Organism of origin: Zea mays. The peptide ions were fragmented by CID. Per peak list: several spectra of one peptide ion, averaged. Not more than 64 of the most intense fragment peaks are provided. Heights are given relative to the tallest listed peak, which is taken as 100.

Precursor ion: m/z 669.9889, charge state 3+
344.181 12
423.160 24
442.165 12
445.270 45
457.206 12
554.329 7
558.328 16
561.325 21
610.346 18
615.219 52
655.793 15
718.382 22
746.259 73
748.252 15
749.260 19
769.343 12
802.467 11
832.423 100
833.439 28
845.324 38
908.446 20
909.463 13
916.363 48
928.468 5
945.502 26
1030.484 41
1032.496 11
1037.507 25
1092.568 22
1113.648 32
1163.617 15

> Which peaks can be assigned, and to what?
[(832.423, "y7"), (746.259, "b6"), (615.219, "b5"), (916.363, "b8"), (445.270, "y4"), (845.324, "b7"), (833.439, "y7 isotope"), (945.502, "y8"), (1092.568, "y9"), (718.382, "y6"), (1163.617, "y10"), (457.206, "int. PEMV"), (928.468, "y8-17")]

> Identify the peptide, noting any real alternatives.
PC(cam)MPEMVAFLNC(cam)LALNK (high, 99%)

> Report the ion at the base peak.
The signal at m/z 832.423 corresponds to y7, namely the last 7 residues (NCLALNK), charge 1+.